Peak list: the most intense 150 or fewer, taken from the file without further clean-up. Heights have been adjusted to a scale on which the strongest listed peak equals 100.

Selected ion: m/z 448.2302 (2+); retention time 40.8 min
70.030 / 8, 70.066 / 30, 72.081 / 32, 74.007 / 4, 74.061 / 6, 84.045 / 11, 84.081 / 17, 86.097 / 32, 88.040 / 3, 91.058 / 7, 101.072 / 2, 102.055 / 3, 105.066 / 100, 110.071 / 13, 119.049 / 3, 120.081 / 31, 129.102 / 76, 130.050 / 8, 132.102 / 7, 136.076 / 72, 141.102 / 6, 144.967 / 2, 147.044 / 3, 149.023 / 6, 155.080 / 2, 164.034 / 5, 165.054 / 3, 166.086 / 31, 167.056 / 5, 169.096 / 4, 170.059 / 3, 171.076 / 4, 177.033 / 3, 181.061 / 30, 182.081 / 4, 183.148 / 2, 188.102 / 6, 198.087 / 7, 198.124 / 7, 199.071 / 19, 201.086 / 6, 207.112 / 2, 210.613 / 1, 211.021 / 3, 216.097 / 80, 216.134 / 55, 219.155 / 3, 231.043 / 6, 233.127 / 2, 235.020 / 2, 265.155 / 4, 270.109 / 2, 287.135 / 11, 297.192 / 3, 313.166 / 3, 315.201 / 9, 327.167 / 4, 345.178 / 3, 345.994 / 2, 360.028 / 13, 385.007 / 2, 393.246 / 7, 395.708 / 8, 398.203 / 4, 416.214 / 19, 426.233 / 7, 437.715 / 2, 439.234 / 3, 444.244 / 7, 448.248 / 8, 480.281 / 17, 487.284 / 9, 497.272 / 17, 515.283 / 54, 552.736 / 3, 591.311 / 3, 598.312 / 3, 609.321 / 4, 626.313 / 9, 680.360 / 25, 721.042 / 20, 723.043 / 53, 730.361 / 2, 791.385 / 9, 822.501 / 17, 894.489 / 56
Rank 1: SQAESKVF - 99%
PTMs: none
Calculated mass: 894.4447 Da
Mass error: +1.3 ppm
Protein match: 14-3-3 protein zeta/delta (YWHAZ, P63104)
Location: 110-117
Species: Homo sapiens
Observed mass: 894.446 Da
Order not shown by the fragments: S1-Q2
Annotated peaks: immonium V at 72.081, immonium E-H2O at 84.045, immonium K-NH3 at 84.081, immonium Q at 101.072, immonium E at 102.055, immonium F at 120.081, y1+ at 166.086, a2+ at 188.102, b2-H2O+ at 198.087, b2-NH3+ at 199.071, b2+ at 216.097, y2+ at 265.155, b3-NH3+ at 270.109, b3+ at 287.135, internal-SKV-H2O at 297.192, internal-SKV at 315.201, internal-ESK-H2O at 327.167, internal-ESK at 345.178, y3+ at 393.246, y7-H2O++ at 395.708, internal-AESK at 416.214, internal-ESKV at 444.244, y4+ at 480.281, y5-H2O+ at 591.311, y5+ at 609.321, y6+ at 680.360, b7+ at 730.361, y7-NH3+ at 791.385

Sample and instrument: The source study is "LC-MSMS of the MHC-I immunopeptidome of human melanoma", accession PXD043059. Organism(s): Homo sapiens. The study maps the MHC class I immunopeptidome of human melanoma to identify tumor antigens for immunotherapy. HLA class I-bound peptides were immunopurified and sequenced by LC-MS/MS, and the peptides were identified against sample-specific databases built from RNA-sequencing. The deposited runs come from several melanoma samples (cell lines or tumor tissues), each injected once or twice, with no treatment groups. Recorded for this sample: extract: MHC class I immunoprecipitated peptides. The peptides were measured without protease digestion. Mass spectrometer used: orbitrap.